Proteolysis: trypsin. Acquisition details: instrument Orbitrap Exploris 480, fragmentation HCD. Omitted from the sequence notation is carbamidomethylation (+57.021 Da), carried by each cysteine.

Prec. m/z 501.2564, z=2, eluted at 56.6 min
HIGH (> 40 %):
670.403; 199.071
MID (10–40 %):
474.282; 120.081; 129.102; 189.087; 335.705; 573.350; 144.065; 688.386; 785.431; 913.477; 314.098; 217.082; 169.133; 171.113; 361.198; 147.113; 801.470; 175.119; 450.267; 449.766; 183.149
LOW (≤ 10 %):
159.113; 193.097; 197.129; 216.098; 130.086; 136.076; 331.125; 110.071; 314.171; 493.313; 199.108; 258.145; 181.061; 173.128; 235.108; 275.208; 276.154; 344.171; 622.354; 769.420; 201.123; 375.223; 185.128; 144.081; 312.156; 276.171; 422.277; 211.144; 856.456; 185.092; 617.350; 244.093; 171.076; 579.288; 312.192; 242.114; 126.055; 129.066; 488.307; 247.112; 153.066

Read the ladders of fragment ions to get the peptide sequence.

Precursor m/z = 501.2564, charge = 2+, neutral mass = 1000.498 Da.

y ladder from the C-terminus, baseline water + proton = 19.018:
y1 175.119: +156.101 = R
y2 361.198: +186.079 = W
y3 474.282: +113.084 = L/I
y4 573.350: +99.068 = V
y5 670.403: +97.053 = P
y6 785.431: +115.028 = D
From the final y ion to the full peptide (MH+): 216.07 = possibly D + T, or E + S

Sequence with mass gaps: [216.07 Da]DPVLWR. I and L are not distinguished.

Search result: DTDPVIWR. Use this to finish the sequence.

DT weighs 216.075, for the gap of 216.07.
Whole peptide: calculated 1000.498 Da, measured 1000.498.

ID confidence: confident
Interpreted peaks: y5 = 670.403; b2-H2O = 199.071; y3 = 474.282; a2 = 189.087; y5 2+ = 335.705; y4 = 573.350; y6 = 785.431; b3-H2O = 314.098; b2 = 217.082; internal PV-CO = 169.133; y2 = 361.198; y1 = 175.119; internal PV = 197.129; y2-NH3 = 344.171; internal DPV = 312.156
Apparently also in the isolation window: TPLAELVEK, 2+, precursor 500.29. Ions: y1 = 147.113; b2 = 199.108; y2 = 276.154; b3 = 312.192; y3 = 375.223; y4 = 488.307; y5 = 617.350; y6 = 688.386; y7 = 801.470